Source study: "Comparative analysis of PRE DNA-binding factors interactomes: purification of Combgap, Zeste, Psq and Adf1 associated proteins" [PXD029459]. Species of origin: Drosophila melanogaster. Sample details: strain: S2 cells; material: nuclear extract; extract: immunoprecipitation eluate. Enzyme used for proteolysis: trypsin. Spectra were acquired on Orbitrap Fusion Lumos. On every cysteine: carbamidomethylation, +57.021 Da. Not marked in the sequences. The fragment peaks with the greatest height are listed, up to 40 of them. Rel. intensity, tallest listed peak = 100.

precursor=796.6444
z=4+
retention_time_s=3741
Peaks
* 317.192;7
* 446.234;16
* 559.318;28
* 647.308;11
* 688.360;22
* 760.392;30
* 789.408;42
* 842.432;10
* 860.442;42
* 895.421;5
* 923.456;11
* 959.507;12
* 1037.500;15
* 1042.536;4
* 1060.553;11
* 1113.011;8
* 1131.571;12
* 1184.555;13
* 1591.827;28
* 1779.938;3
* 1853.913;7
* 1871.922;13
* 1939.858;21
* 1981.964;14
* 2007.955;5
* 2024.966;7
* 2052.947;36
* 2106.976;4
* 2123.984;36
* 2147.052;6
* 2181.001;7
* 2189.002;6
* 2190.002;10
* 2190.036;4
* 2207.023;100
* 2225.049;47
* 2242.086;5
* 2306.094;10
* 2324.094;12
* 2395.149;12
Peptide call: KQFGDAIYNFQSM(+15.99)QHQIATVATEIEAAR [0.99]
Mods: oxidation on M13
Intensity explained: 88%
Bond coverage: 16 of 27
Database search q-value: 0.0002
Measured neutral mass: 3182.548 Da
Order not shown by the fragments: K1-A6, S12-Q16, A26-R28
What each peak is:
  317.19 y3
  446.23 y4
  559.32 y5
  688.36 y6
  789.41 y7
  860.44 y8
  959.51 y9
  1060.55 y10
  1871.92 y17
  2147.05 y19
  647.31 b6
  760.39 b7
  923.46 b8
  1037.50 b9
  1184.56 b10
  1939.86 b16
  2052.95 b17
  2123.98 b18
  2225.05 b19
  1113.01 b19²⁺
  2324.09 b20
  2395.15 b21
  842.43 y8-H2O
  1042.54 y10-H2O
  1853.91 y17-H2O
  1981.96 y18-H2O
  2106.98 b18-NH3
  2207.02 b19-H2O
  2306.09 b20-H2O
  2024.97 a17